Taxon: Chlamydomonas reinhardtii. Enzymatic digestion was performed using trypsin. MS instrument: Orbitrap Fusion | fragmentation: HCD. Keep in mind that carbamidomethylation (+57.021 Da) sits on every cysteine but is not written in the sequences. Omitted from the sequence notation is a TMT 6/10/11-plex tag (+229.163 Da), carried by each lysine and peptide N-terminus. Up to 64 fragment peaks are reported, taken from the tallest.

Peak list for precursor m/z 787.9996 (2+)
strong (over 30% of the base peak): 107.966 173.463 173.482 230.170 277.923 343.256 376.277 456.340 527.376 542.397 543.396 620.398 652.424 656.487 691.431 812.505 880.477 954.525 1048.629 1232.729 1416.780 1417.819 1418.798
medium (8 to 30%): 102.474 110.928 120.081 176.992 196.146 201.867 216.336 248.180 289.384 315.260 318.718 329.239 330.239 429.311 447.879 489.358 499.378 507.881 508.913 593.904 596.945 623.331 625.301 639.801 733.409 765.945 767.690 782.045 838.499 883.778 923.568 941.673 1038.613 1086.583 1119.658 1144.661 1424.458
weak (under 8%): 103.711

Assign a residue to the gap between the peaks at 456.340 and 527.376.
The step is 71.036; alanine (A) has residue mass 71.037 and matches it.

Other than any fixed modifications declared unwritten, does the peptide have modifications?
No modification to report.

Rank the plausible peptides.
* LLAPIADYIK | almost certain

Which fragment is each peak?
230.17 cleaved tag, 315.26 a1, 343.26 b1, 376.28 y1, 456.34 b2, 489.36 y2, 499.38 a3, 527.38 b3, 652.42 y3, 838.50 y5, 923.57 b7, 1048.63 y7, 1119.66 y8, 1232.73 y9

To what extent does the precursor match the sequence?
The theoretical value, m/z 787.9997, yields a relative error of -0.2 ppm.